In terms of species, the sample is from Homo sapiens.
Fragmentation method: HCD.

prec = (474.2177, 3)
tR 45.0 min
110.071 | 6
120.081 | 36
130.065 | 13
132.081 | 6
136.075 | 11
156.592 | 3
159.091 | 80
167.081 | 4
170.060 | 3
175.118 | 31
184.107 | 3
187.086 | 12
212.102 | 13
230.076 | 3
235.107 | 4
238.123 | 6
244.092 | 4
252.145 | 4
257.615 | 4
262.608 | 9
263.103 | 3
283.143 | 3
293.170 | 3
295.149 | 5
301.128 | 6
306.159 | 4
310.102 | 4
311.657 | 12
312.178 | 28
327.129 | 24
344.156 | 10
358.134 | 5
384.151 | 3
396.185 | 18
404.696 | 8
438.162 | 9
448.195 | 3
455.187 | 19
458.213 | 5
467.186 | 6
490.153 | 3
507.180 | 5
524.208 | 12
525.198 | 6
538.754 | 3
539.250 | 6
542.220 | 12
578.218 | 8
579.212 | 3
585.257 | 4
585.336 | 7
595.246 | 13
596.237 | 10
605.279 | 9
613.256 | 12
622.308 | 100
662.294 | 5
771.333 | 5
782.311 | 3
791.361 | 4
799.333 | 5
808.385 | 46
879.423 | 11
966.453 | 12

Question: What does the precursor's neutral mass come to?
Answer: With 1.00728 as the proton mass, (m/z − 1.00728) × 3 = 1419.631 Da.

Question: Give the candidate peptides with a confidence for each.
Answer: PNDQSAWFYHR, 99%

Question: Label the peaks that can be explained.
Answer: 110.071 is H immonium; 120.081 is F immonium; 136.075 is Y immonium; 156.592 is y2^2+; 159.091 is W immonium; 175.118 is y1; 184.107 is a2; 212.102 is b2; 230.076 is internal-ND; 238.123 is y3^2+; 244.092 is internal-DQ; 295.149 is y2-NH3; 301.128 is internal-YH; 310.102 is b3-NH3; 311.657 is y4^2+; 312.178 is y2; 327.129 is b3; 358.134 is internal-NDQ; 396.185 is y5-NH3^2+; 404.696 is y5^2+; 438.162 is b4-NH3; 448.195 is internal-FYH; 455.187 is b4; 458.213 is y3-NH3; 524.208 is b5-H2O; 525.198 is b5-NH3; 538.754 is y8-H2O^2+; 539.250 is y8-NH3^2+; 542.220 is b5; 585.257 is a6; 595.246 is b6-H2O; 605.279 is y9^2+; 613.256 is b6; 622.308 is y4; 662.294 is y10^2+; 782.311 is b7-NH3; 791.361 is y5-NH3; 799.333 is b7; 808.385 is y5; 879.423 is y6; 966.453 is y7

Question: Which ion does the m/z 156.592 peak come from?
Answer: The peak at m/z 156.592 belongs to y2^2+, i.e. the last 2 residues (HR), charge 2+.